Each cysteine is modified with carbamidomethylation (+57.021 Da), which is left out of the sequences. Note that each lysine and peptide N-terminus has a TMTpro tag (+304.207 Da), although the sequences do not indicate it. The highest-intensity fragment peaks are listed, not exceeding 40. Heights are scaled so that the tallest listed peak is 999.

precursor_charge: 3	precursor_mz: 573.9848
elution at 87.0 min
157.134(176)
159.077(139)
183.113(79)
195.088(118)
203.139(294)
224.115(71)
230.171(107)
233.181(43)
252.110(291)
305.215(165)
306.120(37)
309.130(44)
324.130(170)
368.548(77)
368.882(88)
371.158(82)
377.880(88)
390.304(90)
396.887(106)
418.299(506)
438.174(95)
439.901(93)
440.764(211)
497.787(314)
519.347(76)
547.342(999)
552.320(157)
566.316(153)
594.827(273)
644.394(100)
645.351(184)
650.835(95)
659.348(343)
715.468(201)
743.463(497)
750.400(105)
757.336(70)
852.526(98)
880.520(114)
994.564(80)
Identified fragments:
y2	203.14
b1	418.30
b2	547.34
b3	644.39
b4	743.46
b5	880.52
b5++	440.76
b6	994.56
b6++	497.79
b7++	566.32
b8++	594.83
b9++	659.35
b9-NH3++	650.84
b11-H2O++	750.40
a1	390.30
a2	519.35
a4	715.47
a5	852.53
internal SA	159.08
internal HG	195.09
internal HN-CO	224.12
internal HN	252.11
internal HGE-H2O	306.12
internal NHG	309.13
internal HGE	324.13
internal NHGE	438.17
cleaved tag	305.22
Plausible peptides:
1) LEPVHNHGELSAI [0.99]
Mods: only the fixed ones
Chemical formula: C70[13C]7H123N19[15N]2O23
Matched intensity: 81%
Bonds covered: 10 of 12
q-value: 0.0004
Taxon: Rattus norvegicus
Order taken from the database: L10-S11, A12-I13

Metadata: This one is from Rattus norvegicus. Recorded for this sample: material: whole brain. Protease: trypsin. Fragment spectra were generated by HCD and measured on Orbitrap Fusion.